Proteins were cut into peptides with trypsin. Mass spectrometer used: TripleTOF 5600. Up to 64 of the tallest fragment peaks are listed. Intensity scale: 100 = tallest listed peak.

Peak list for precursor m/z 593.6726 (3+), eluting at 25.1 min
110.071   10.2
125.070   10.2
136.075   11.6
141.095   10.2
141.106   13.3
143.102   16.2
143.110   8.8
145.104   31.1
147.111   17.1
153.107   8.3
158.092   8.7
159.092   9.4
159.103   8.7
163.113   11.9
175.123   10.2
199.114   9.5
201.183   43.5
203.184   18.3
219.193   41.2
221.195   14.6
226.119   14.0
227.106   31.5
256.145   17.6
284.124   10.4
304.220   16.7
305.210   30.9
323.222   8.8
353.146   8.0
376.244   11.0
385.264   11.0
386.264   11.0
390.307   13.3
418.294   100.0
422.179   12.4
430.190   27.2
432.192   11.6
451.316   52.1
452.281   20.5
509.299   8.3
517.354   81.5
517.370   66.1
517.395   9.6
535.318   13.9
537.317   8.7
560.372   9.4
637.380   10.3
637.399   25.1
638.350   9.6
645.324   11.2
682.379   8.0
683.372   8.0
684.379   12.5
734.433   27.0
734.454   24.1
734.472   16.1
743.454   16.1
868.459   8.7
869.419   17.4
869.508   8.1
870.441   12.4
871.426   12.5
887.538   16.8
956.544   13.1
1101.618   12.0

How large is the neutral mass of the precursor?
1777.996 Da. Working: subtract the proton mass 1.00728 from the m/z, then multiply by 3.

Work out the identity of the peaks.
| m/z | ion |
|---|---|
| 451.32 | y1 |
| 637.40 | y2 |
| 734.45 | y3 |
| 418.29 | b1 |
| 517.37 | b2 |
| 743.45 | b4 |
| 869.51 | b6-H2O |
| 956.54 | b7-H2O |
| 390.31 | a1 |
| 284.12 | int. PEG |
| 159.09 | Imm-W |
| 305.21 | cleaved tag |

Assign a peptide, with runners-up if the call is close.
[iTRAQ8plex]-IVPEGSSAPWK[iTRAQ8plex]
Confidence: 99%
Not ruled out: -

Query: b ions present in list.
b1, b2 and b4.